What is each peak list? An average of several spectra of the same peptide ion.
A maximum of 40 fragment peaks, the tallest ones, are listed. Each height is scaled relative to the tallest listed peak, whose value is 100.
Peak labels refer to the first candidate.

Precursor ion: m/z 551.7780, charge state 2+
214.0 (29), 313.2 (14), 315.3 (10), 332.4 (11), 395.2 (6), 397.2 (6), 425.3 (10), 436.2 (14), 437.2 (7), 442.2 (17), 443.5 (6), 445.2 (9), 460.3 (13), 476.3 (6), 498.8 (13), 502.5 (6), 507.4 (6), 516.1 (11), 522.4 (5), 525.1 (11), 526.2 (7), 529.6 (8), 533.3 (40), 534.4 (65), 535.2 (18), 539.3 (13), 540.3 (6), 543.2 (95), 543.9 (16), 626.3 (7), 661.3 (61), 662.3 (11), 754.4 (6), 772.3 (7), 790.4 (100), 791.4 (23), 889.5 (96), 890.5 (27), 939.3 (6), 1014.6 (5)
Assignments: 332.4 y3 | 460.3 y4 | 661.3 y6 | 790.4 y7 | 889.5 y8 | 445.2 y8(2+) | 502.5 y9(2+) | 214.0 b2 | 313.2 b3 | 442.2 b4 | 772.3 y7-H2O | 436.2 y8-H2O(2+) | 425.3 b4-NH3 | 539.3 b5-NH3 | 626.3 b6-NH3 | 754.4 b7-NH3 | 939.3 b9-NH3 | 543.2 p-H2O(2+) | 540.3 b5-NH3 isotope | 662.3 y6 isotope | 791.4 y7 isotope | 890.5 y8 isotope
Interpretation: VNVENSQNAK (confidence 0.99)
Modifications: none
Calculated mass: 1101.5415 Da
Species: Schizosaccharomyces pombe
Residues the ladder does not order: N5-S6, N8-K10

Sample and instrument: Origin (species): Schizosaccharomyces pombe. The technique used to fragment the peptides was CID. Fragment m/z values are accurate only to about 0.5.